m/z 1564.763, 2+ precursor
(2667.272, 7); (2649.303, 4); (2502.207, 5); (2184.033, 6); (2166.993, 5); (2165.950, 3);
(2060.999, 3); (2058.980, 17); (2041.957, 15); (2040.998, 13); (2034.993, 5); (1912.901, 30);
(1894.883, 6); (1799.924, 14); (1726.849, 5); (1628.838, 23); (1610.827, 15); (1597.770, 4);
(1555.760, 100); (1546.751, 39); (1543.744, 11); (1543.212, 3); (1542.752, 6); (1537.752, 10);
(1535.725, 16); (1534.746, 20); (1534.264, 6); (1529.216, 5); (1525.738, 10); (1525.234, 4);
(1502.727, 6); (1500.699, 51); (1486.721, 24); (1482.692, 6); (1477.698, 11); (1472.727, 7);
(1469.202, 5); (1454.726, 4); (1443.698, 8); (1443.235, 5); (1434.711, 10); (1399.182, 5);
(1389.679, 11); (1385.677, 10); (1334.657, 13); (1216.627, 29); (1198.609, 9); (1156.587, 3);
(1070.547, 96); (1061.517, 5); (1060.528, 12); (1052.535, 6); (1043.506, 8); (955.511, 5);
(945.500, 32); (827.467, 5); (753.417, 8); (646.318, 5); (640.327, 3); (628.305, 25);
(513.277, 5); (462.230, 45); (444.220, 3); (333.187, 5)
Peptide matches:
- (+57.02)-GELRDTILDWEDSLPDRDLALADEASR: 0.70
- another sequence or form: 0.30
Peak assignments: 333.187 [y3] | 462.230 [y4] | 945.500 [y9] | 1060.528 [y10] | 1216.627 [y11] | 1628.838 [y15] | 2058.980 [y18] | 1443.235 [y25^2] | 513.277 [b4] | 628.305 [b5] | 955.511 [b8] | 1070.547 [b9] | 1385.677 [b11] | 1500.699 [b12] | 1912.901 [b16] | 2184.033 [b18] | 2667.272 [b23] | 1477.698 [b26^2] | 444.220 [y4-18] | 1043.506 [y10-17] | 1198.609 [y11-18] | 1610.827 [y15-18] | 1726.849 [y16-17] | 2040.998 [y18-18] | 2041.957 [y18-17] | 1434.711 [y25-17^2] | 1052.535 [b9-18] | 1482.692 [b12-18] | 1894.883 [b16-18] | 2166.993 [b18-17] | 2649.303 [b23-18] | 1389.679 [b24-18^2] | 1469.202 [b26-17^2] | 1555.760 [p-18^2]

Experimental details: Source species: Homo sapiens. Sample details: strain: HEK293T; material: cells; treatment: paclitaxel (mitotic arrest); time: mitosis; medium: DMEM with 10% fetal bovine serum; extract: anti-FLAG immunoprecipitation, in-gel digest. Proteolysis was carried out with trypsin. MS instrument: Q Exactive HF | fragmentation: HCD.